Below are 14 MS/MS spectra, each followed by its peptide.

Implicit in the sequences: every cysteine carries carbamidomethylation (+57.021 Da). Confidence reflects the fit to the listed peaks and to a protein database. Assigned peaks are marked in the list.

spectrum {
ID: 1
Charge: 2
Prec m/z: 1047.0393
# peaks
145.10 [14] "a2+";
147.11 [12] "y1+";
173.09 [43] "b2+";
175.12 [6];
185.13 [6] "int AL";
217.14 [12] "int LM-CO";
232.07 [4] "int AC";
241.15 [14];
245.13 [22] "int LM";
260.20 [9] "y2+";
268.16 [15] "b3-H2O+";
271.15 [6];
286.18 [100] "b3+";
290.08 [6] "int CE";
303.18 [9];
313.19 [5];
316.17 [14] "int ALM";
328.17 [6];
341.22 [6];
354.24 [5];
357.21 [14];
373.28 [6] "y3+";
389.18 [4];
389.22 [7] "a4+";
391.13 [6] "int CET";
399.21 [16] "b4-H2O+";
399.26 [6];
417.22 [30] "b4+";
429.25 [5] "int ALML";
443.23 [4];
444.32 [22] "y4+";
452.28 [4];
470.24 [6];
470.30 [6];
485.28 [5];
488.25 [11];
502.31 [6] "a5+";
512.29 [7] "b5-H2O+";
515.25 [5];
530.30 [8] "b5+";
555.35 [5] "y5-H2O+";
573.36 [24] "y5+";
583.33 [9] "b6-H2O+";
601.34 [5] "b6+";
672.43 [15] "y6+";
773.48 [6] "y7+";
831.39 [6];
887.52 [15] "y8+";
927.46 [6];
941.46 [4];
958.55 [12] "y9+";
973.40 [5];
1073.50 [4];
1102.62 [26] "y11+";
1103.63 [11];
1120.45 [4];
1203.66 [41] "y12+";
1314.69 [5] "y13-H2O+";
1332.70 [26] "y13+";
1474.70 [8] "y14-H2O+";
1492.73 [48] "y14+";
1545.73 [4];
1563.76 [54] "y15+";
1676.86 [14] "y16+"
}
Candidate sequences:
#1 TALMLACETGSANTVEALIK	99%
Modifications: only the fixed ones
Precursor mass error: +4.6 ppm
Neutral mass: 2092.064 Da

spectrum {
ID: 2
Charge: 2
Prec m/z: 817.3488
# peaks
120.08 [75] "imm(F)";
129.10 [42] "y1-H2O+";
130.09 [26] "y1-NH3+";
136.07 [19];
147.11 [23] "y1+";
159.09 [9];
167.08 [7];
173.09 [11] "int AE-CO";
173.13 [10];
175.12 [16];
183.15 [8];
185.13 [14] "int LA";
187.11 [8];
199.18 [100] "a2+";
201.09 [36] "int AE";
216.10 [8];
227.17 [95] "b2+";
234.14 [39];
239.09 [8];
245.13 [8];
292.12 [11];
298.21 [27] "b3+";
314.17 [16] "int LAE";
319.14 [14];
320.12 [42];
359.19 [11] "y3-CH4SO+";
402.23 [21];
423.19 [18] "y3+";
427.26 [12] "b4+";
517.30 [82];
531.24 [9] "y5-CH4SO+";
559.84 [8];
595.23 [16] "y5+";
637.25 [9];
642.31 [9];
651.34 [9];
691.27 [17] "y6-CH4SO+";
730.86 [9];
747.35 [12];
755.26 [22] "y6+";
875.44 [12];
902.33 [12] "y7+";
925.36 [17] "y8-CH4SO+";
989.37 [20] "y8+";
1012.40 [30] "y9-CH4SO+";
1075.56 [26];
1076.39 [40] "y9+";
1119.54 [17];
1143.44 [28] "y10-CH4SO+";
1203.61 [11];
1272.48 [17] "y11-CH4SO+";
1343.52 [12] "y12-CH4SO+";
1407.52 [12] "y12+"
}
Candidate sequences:
#1 LLAEMSSFCGDM[Oxidation]EK	99%
Modifications: oxidation on M12
Precursor mass error: -0.2 ppm
Neutral mass: 1632.683 Da

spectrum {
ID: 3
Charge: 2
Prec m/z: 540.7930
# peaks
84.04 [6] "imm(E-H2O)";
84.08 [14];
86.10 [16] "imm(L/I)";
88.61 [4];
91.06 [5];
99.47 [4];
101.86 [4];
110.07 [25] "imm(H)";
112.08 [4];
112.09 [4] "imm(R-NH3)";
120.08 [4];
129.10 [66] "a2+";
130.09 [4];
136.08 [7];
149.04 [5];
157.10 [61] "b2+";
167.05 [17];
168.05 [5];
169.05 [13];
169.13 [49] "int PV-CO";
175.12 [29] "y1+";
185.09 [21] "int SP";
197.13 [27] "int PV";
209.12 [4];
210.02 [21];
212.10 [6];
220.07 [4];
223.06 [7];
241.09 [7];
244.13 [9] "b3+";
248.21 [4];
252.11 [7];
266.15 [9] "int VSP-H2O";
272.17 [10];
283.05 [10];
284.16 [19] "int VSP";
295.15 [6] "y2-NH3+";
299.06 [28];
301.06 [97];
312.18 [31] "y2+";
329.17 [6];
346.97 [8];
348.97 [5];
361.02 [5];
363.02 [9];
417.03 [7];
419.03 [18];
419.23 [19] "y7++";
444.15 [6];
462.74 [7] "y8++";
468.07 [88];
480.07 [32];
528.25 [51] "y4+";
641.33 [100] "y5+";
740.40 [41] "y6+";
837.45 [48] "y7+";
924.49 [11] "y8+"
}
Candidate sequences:
#1 GVSPVISEHR	99%
Modifications: none
Precursor mass error: -0.8 ppm
Neutral mass: 1079.571 Da

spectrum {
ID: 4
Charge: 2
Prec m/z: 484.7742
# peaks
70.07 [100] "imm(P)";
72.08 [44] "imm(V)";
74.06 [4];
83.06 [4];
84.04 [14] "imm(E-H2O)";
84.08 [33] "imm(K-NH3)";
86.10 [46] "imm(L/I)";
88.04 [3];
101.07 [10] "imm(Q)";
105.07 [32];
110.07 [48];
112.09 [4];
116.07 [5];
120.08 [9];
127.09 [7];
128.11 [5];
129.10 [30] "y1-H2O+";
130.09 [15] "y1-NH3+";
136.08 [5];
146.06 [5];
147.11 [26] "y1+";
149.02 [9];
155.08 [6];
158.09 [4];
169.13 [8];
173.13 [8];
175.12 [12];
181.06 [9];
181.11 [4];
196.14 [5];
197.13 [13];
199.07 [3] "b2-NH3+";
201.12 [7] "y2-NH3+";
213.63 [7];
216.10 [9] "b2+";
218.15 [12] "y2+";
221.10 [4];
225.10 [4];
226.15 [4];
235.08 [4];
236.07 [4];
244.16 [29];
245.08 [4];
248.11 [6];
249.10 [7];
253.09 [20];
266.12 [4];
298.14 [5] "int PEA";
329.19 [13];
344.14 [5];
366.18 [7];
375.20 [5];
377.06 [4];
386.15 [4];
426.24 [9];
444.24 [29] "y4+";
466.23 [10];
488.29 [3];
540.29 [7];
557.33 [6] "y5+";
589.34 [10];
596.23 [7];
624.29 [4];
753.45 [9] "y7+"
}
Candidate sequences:
#1 SQPVLPEAK	99%
Modifications: none
Precursor mass error: +0.0 ppm
Neutral mass: 967.534 Da

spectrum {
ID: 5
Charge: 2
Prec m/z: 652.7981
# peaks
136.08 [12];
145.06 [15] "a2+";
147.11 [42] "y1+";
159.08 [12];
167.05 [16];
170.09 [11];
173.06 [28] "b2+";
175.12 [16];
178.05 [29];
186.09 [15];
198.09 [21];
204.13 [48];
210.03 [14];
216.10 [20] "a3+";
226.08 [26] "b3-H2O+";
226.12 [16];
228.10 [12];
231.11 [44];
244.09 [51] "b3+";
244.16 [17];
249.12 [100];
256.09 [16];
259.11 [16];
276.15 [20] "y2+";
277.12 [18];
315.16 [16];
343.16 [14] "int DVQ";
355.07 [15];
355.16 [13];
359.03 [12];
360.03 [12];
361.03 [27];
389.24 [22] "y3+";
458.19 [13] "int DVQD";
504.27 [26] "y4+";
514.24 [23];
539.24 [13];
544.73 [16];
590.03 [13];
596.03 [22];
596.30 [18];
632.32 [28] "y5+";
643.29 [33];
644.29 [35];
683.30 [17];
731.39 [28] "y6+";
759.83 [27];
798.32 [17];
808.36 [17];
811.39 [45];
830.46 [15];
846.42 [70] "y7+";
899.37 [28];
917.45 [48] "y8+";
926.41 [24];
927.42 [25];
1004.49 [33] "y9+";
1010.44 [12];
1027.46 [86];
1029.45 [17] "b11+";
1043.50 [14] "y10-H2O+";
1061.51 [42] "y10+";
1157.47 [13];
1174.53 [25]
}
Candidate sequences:
#1 GDAGSADVQDLEK	90%
Modifications: none
Precursor mass error: -5.8 ppm
Neutral mass: 1303.582 Da

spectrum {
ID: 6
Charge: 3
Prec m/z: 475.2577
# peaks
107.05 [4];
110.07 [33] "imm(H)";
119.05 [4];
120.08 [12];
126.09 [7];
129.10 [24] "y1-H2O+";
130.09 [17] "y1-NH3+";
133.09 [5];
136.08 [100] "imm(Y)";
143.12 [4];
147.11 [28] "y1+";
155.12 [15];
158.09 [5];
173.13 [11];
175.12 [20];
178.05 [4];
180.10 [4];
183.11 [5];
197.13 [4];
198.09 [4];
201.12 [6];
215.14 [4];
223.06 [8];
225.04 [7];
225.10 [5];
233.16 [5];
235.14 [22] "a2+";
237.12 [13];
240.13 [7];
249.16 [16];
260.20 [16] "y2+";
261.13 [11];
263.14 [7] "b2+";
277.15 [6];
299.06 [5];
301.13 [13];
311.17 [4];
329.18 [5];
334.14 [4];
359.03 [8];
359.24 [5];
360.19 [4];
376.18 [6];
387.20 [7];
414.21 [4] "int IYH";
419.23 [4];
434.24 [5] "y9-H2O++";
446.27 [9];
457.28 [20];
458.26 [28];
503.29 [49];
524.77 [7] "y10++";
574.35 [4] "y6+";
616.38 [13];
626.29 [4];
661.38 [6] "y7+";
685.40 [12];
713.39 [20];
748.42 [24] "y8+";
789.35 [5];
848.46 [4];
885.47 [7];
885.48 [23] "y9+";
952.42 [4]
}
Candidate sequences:
#1 VYIYHSSSGGLLK	99%
Modifications: none
Precursor mass error: +0.4 ppm
Neutral mass: 1422.751 Da

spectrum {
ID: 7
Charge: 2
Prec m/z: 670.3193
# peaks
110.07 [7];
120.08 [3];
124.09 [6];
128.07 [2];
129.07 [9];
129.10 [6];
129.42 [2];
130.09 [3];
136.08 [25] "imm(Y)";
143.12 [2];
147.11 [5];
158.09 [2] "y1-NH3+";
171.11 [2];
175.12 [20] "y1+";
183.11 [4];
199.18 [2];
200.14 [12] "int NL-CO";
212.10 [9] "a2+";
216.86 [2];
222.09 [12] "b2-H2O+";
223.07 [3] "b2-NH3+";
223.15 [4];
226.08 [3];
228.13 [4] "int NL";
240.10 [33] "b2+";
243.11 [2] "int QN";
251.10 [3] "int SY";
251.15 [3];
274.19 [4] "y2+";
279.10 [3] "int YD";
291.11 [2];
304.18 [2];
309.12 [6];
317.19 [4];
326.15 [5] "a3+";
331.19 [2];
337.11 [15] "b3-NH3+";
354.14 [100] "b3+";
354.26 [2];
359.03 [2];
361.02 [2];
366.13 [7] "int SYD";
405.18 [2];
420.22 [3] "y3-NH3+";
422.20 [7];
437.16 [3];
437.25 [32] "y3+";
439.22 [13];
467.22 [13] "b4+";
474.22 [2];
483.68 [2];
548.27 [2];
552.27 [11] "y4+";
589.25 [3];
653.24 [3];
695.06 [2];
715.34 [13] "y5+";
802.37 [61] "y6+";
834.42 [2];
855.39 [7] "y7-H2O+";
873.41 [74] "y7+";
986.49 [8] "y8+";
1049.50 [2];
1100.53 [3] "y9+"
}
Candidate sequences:
#1 [Gln->pyro-Glu]-QQNLASYDYVR	99%
Modifications: cyclisation to pyroglutamate on the N-terminus
Precursor mass error: +2.7 ppm
Neutral mass: 1338.624 Da

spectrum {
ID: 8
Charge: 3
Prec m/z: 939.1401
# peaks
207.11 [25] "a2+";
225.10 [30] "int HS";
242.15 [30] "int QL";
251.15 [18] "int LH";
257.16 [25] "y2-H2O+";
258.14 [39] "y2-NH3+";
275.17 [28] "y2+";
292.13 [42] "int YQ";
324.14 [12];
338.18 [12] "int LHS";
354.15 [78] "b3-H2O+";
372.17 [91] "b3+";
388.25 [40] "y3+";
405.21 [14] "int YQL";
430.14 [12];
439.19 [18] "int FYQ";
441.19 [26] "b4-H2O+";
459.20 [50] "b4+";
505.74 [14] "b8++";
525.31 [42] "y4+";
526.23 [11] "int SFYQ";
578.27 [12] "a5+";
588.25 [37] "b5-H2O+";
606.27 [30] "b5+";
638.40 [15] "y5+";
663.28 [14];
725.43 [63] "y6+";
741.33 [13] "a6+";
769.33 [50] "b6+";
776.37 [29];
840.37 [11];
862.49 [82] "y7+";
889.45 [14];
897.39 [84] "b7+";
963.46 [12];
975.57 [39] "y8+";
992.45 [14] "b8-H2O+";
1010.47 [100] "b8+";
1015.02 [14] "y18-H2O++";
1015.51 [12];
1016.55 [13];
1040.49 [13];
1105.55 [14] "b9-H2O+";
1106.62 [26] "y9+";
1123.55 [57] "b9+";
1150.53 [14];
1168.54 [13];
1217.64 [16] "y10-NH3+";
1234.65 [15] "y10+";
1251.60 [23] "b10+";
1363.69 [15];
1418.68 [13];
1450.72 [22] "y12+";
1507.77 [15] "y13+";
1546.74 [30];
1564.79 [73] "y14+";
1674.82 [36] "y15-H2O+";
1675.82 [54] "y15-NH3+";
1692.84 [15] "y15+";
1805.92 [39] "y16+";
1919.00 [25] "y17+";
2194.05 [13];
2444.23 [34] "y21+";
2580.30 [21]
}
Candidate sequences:
#1 SFHSFYQLLQGGSEQMLHSLHLQK	99%
Modifications: none
Precursor mass error: +2.6 ppm
Neutral mass: 2814.398 Da

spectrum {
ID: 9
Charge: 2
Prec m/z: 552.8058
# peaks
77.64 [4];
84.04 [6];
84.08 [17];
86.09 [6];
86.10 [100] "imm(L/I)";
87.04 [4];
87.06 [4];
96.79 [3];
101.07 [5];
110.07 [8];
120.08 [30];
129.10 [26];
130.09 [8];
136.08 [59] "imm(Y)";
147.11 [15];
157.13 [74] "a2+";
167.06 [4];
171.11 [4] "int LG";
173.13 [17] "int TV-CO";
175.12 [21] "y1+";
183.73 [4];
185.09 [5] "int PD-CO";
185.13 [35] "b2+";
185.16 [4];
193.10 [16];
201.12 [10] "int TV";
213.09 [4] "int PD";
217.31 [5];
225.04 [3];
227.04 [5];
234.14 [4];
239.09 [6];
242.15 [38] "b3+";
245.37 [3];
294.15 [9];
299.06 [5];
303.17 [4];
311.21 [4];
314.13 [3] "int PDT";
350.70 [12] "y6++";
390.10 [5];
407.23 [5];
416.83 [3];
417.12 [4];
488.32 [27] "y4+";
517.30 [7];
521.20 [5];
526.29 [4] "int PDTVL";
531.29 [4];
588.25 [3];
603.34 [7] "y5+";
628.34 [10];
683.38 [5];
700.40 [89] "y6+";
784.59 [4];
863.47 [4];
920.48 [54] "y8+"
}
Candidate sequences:
#1 ALGYPDTVLR	99%
Modifications: none
Precursor mass error: -0.4 ppm
Neutral mass: 1103.597 Da

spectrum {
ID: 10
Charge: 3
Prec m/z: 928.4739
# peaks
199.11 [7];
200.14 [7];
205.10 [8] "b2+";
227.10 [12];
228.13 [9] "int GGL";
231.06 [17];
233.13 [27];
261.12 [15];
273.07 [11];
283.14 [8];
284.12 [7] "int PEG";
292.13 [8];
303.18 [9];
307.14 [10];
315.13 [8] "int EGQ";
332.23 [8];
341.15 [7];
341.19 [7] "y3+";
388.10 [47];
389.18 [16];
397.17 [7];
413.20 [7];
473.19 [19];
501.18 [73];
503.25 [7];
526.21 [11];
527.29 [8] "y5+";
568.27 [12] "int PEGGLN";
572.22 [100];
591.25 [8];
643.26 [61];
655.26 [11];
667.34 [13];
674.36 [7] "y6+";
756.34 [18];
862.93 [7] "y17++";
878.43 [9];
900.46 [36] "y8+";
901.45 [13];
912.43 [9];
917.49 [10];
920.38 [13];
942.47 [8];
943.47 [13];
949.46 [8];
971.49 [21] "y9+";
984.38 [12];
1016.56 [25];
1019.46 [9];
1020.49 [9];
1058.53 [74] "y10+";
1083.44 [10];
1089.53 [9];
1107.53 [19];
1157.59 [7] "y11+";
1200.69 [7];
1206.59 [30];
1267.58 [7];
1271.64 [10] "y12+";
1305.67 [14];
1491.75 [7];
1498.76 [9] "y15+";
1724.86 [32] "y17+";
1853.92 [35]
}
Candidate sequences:
#1 FGVSAGLEGQIPEGGLNVSAPEFSVGHK	90%
Modifications: none
Precursor mass error: +2.6 ppm
Neutral mass: 2782.400 Da

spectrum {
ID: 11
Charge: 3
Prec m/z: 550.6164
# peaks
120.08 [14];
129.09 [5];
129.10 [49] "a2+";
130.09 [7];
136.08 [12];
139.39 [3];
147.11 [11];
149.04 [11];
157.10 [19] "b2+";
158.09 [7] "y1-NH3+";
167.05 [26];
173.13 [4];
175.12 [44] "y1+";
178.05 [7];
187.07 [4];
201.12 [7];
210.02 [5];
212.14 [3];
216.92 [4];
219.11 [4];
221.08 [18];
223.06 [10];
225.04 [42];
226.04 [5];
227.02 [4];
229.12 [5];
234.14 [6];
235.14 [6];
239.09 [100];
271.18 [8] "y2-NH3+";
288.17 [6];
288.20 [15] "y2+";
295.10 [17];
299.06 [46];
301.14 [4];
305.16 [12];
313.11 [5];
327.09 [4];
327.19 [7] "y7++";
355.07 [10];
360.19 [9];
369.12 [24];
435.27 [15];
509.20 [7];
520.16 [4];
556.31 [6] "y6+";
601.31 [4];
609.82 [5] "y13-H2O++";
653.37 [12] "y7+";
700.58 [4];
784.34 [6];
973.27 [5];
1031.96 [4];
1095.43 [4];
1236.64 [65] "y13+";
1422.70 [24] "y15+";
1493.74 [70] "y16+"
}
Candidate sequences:
#1 GVAGEPGRDGTPGGPGIR	90%
Modifications: none
Precursor mass error: -0.5 ppm
Neutral mass: 1648.827 Da

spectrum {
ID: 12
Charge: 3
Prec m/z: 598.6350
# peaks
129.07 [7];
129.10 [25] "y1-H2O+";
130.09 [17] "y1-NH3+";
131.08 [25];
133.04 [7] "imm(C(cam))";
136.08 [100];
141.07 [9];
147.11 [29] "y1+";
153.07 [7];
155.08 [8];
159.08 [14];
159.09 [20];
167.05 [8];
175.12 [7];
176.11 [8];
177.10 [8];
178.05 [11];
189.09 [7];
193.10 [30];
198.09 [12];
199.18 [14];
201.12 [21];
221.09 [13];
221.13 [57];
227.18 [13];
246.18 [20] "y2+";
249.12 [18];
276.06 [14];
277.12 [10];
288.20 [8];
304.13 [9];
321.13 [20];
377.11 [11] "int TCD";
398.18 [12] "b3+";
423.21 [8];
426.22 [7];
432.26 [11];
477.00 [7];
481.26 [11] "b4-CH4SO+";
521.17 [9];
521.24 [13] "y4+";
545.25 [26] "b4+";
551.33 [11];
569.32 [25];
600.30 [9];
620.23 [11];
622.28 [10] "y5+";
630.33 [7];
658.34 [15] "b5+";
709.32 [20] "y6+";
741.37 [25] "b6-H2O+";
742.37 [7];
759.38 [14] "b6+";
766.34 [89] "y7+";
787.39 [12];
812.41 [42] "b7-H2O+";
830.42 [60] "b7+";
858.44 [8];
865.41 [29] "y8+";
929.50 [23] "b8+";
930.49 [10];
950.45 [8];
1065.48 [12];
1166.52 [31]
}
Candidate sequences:
#1 M[Oxidation]LHFLTAVVGSTCDVK	98%
Modifications: oxidation on M1
Precursor mass error: -1.1 ppm
Neutral mass: 1792.883 Da

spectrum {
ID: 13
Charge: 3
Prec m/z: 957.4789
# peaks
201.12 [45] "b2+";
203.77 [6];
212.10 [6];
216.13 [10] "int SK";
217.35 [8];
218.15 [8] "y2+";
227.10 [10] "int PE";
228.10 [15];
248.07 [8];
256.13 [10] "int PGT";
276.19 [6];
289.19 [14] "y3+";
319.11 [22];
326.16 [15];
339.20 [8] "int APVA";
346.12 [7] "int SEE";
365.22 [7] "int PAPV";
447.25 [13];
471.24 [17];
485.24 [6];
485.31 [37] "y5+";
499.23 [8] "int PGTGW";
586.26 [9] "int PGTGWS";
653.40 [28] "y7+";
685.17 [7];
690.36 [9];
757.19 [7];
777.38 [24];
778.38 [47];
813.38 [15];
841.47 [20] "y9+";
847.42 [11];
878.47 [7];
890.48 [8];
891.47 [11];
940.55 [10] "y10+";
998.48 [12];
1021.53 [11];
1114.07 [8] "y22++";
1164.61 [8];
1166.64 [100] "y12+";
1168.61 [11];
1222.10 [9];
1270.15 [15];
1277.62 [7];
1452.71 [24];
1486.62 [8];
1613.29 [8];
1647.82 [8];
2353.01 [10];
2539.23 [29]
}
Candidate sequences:
#1 SLMPGTGWSAGVSEESKPEVSTPAPVAAK	90%
Modifications: none
Precursor mass error: -0.7 ppm
Neutral mass: 2869.415 Da

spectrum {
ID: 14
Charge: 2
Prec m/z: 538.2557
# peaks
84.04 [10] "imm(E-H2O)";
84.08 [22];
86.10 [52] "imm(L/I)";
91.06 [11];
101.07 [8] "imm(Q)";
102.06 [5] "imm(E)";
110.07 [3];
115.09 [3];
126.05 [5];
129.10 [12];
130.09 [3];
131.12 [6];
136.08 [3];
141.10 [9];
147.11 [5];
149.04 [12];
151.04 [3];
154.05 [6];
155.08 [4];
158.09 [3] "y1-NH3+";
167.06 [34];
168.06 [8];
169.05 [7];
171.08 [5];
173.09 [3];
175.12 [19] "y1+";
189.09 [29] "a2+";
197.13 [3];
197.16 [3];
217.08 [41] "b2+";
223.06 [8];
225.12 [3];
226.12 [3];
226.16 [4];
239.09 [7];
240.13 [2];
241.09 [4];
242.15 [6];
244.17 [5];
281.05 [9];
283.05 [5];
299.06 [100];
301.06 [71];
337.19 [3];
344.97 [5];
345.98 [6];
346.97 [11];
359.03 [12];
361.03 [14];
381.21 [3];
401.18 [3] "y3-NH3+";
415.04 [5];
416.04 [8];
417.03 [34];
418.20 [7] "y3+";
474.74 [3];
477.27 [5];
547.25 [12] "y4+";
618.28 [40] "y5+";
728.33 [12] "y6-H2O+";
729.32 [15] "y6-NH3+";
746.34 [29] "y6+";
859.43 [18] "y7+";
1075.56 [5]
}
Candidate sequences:
#1 SEIQAEQDR	99%
Modifications: none
Precursor mass error: +2.5 ppm
Neutral mass: 1074.497 Da

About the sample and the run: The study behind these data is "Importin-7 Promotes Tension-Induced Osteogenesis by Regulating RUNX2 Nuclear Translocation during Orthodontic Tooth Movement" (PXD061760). This one is from Rattus norvegicus. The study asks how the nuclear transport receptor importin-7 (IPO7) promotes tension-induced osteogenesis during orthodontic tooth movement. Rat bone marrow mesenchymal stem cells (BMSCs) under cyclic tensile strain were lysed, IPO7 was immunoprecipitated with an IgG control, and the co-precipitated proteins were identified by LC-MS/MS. Proteolysis: trypsin. For these measurements the instrument was Q Exactive. Multiply charged fragments may be listed at their singly charged m/z, since the data were charge-deconvoluted.